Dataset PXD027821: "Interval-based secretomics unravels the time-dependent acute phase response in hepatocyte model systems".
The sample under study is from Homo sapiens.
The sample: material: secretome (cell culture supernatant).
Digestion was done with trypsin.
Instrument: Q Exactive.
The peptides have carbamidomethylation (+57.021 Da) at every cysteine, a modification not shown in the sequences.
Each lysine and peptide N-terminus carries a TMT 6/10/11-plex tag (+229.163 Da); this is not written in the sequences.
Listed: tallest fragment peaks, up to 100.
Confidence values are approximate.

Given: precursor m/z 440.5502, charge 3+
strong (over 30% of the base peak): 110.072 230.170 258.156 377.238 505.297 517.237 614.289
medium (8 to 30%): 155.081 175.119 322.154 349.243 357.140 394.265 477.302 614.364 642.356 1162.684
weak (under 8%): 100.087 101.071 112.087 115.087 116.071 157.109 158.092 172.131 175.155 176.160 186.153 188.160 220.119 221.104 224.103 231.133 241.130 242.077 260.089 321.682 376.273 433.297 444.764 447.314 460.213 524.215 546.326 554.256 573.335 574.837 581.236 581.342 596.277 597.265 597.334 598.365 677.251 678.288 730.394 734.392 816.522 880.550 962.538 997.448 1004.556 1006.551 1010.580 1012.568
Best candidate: FQHPGSDM(+15.99)R
Confidence in the match: firm
Modifications: oxidation on M8
Formula: C53[13C]4H87N16[15N]O17S
Calculated mass: 1318.6291 Da
Intensity explained: 79%
Bonds covered: 7 of 8
Observed mass: 1318.629 Da
Peak assignments: 101.07 Q immonium, 110.07 H immonium, 112.09 R-NH3 immonium, 155.08 int. PG, 157.11 y1-H2O, 158.09 y1-NH3, 175.12 y1, 230.17 intact tag, 242.08 int. GSD-H2O, 258.16 y2-CH4SO, 260.09 int. GSD, 321.68 b3^2, 322.15 y2, 349.24 a1, 357.14 int. PGSD, 377.24 b1, 460.21 y4-CH4SO, 477.30 a2, 505.30 b2, 517.24 y5-CH4SO, 524.22 y4, 581.24 y5, 614.29 y6-CH4SO, 614.36 a3, 642.36 b3, 678.29 y6